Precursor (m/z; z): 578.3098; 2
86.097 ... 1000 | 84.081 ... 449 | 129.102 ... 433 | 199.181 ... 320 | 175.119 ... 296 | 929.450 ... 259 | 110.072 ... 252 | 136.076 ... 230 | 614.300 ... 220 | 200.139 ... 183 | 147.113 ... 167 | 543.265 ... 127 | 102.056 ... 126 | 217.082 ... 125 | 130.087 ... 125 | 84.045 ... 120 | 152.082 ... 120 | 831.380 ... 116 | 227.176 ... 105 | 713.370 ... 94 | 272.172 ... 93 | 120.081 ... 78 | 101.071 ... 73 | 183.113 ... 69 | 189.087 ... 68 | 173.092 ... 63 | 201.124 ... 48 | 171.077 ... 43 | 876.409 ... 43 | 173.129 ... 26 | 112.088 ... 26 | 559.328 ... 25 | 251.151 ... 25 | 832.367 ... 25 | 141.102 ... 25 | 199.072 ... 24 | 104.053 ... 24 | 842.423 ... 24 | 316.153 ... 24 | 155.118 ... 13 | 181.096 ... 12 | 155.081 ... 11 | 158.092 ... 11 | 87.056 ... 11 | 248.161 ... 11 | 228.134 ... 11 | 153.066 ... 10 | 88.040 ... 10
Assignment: LLSEVAGSHSR
Estimated confidence: near certain
Modified residues: none; Bonds covered: 5 of 10; Measured neutral mass: 1154.605 Da; Order not fixed by the main ion series: S3-E4, G7-S10
Peak annotations:
  84.045 E-H2O immonium
  86.097 L/I immonium
  102.056 E immonium
  110.072 H immonium
  112.088 R-NH3 immonium
  158.092 y1-NH3
  173.129 int LS-CO
  175.119 y1
  183.113 int LS-H2O
  189.087 int SE-CO
  199.072 int SE-H2O
  199.181 a2
  201.124 int LS
  217.082 int SE
  227.176 b2
  228.134 int VAG
  316.153 int SEV
  543.265 y5
  614.300 y6
  713.370 y7
  929.450 y9

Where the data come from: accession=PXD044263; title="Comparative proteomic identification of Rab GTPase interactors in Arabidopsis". Species sampled: Arabidopsis thaliana. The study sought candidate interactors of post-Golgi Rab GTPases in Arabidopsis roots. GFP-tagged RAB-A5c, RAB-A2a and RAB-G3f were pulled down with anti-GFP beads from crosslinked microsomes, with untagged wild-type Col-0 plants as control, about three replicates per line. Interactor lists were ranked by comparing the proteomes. Experimental condition: strain: Col-0; material: roots; treatment: naphthyl acetic acid; dose: 5 µM; time: 3 days after treatment (17 days growth); medium: 0.3x Murashige and Skoog, 1% sucrose, liquid; extract: anti-GFP co-immunoprecipitation of crosslinked microsomes. The protein sample was treated with trypsin for digestion. For these measurements the instrument was Q Exactive.